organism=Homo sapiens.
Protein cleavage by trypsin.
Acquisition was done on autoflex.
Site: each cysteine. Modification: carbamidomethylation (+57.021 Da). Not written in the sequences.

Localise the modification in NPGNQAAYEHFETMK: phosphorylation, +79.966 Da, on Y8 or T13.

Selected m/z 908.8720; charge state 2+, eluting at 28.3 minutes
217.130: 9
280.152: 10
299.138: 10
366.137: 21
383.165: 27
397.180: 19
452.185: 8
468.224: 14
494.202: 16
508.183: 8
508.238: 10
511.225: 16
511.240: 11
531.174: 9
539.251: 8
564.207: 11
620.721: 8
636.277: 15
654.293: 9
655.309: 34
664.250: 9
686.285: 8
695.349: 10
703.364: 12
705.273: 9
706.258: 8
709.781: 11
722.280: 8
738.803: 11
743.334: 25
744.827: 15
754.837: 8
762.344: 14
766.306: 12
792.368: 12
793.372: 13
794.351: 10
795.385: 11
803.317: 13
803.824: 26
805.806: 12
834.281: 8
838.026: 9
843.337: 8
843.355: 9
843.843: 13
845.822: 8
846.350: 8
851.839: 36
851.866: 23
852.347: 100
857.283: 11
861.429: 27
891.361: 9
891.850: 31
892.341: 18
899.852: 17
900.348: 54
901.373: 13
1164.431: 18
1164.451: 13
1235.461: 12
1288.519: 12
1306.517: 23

The ions y4 at 508.238, y5 at 655.309 and y6 at 792.368 fit Y8 and not T13. NPGNQAAY[Phospho]EHFETMK, modified at Y8.

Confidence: 0.99
Fragment assignments: 366.137 (b4-17); 383.165 (b4); 397.180 (internal PGNQ); 494.202 (b5-17); 508.238 (y4); 511.225 (b5); 539.251 (internal PGNQAA); 636.277 (b7-17); 655.309 (y5); 766.306 (y12-17^2); 792.368 (y6); 803.317 (y13^2); 843.337 (y14-17^2); 843.843 (y14-17^2+i); 851.839 (y14^2); 899.852 (parent-18^2); 900.348 (parent-17^2); 1164.451 (y8); 1235.461 (y9); 1288.519 (y10-18); 1306.517 (y10)